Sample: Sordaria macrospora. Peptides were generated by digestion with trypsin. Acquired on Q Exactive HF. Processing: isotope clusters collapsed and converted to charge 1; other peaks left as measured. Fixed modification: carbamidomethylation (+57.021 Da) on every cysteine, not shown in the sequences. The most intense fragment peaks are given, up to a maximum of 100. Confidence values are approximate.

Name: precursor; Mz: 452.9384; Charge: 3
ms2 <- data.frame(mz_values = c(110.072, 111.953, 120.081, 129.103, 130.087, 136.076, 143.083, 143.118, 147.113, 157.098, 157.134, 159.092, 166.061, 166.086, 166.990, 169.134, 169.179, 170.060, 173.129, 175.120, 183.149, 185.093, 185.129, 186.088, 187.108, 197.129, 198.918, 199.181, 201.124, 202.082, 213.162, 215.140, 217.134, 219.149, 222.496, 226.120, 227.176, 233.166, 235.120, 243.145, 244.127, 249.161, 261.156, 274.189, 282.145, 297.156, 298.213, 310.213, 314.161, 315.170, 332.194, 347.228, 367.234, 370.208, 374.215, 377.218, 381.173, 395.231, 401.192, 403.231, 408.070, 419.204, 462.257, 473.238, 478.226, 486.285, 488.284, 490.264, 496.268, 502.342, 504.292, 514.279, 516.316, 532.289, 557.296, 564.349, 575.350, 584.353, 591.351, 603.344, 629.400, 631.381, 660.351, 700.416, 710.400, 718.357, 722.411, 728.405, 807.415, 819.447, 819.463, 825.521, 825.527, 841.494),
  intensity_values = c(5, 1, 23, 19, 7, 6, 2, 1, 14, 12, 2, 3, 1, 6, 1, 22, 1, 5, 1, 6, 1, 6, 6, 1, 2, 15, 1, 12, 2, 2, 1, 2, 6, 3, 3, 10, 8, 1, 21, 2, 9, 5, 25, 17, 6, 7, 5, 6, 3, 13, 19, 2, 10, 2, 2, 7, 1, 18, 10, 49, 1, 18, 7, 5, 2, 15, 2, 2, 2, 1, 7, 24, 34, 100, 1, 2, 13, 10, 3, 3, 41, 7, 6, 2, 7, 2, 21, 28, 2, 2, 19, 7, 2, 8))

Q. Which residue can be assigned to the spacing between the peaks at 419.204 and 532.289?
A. With a residue mass of 113.084, leucine or isoleucine (L/I) matches the gap of 113.085.

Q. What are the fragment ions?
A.
| m/z | ion |
|---|---|
| 147.113 | y1 +K |
| 261.156 | y2 +N |
| 332.194 | y3 +A |
| 403.231 | y4 +A |
| 516.316 | y5 +I |
| 629.400 | y6 +L |
| 825.521 | y8 +PV |
| 235.120 | b2 +HP |
| 419.204 | b4 +PS |
| 532.289 | b5 +I |
| 728.405 | b7 +PV |
| 841.494 | b8 +L |
| 129.103 | y1-H2O |
| 130.087 | y1-NH3 |
| 243.145 | y2-H2O |
| 244.127 | y2-NH3 |
| 314.161 | b3-H2O |
| 401.192 | b4-H2O |
| 514.279 | b5-H2O |
| 710.400 | b7-H2O |
| 504.292 | a5 |
| 700.416 | a7 |
| 143.083 | int. AA |
| 157.098 | int. PS-CO |
| 157.134 | int. IA-CO |
| 169.134 | int. PV-CO |
| 173.129 | int. SI-CO |
| 185.093 | int. PS |
| 185.129 | int. IA |
| 186.088 | int. AN |
| 197.129 | int. PV |
| 199.181 | int. LI-CO |
| 201.124 | int. SI |
| 213.162 | int. VL |
| 227.176 | int. LI |
| 282.145 | int. PPS |
| 298.213 | int. LIA |
| 310.213 | int. IPV |
| 370.208 | int. IAAN |
| 395.231 | int. PPSI |
| 591.351 | int. PPSIPV |
| 110.072 | imm. H |

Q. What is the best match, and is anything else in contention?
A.
- HPPSIPVLIAANK [0.99]

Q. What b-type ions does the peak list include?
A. b2, b4, b5, b7 and b8.

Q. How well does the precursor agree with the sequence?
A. m/z calculated: 452.9381. Resulting error: +0.6 ppm.

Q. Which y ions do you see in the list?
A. y1, y2, y3, y4, y5, y6 and y8.